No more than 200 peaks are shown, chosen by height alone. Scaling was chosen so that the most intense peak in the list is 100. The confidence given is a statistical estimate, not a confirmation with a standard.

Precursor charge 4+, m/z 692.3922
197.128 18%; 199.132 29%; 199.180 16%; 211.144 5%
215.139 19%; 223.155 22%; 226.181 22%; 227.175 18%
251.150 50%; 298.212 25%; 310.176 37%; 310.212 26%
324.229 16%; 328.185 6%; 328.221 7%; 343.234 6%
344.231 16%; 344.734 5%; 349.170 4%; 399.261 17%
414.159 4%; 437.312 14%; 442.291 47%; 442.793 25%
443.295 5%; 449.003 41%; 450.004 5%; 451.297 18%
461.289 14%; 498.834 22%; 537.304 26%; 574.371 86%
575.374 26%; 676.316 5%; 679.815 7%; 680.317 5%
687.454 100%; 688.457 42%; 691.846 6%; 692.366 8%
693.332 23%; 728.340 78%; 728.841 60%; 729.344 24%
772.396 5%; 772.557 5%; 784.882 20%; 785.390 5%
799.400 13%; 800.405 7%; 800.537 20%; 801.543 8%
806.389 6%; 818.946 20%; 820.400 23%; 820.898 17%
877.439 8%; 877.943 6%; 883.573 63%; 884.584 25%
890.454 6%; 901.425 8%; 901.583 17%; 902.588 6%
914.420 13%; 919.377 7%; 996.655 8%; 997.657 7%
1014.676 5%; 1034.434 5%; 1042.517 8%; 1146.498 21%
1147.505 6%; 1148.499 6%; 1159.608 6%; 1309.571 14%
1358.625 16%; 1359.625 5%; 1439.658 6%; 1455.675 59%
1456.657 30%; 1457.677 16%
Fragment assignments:
687.454	b6
574.371	b5
728.340	y12++
883.573	b8-H2O
728.841	y12++ 13C
1455.675	y12
251.150	b2
442.291	b8-H2O++
688.457	b6 13C
310.176	y2
537.304	y4
575.374	b5 13C
310.212	internal LLT-H2O
442.793	b8-H2O++ 13C
298.212	internal LLA
729.344	y12++ 13C2
820.400	y14++
498.834	b9-H2O++
223.155	a2
800.537	b7
784.882	y13++
215.139	internal LT
227.175	internal LI
451.297	b8++
197.128	internal LT-H2O
901.583	b8
399.261	internal TLLA
820.898	y14++ 13C
199.180	internal LI-CO
1358.625	y11
324.229	internal LPL
344.231	b6++
437.312	internal LPLI
461.289	b4
799.400	y6
914.420	y7
996.655	b9-H2O
801.543	b7 13C
1042.517	y8
679.815	y11++
328.221	internal LLT
997.657	b9-H2O 13C
800.405	y6 13C
902.588	b8 13C
785.390	y13++ 13C
211.144	internal LP
1014.676	b9
680.317	y11++ 13C
1359.625	y11 13C
344.734	b6++ 13C
443.295	b8-H2O++ 13C2
414.159	internal PSND
Top hit: HLPLILLTLLALPSNDKDFDNIYK, probability 0.99
Modified residues: none
Chemical formula: C130H208N30O36
Calculated mass: 2765.5368 Da
Precursor mass error: +1.1 ppm
Backbone bonds with an ion: 16 of 23
Measured neutral mass: 2765.540 Da

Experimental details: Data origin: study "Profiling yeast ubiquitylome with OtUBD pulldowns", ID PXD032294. The specimen is from Saccharomyces cerevisiae. Recorded for this sample: material: whole cell lysate, affinity pulldown eluate; medium: YPD; time: mid-exponential phase. The peptides come from proteins digested with trypsin. MS/MS acquired on Q Exactive.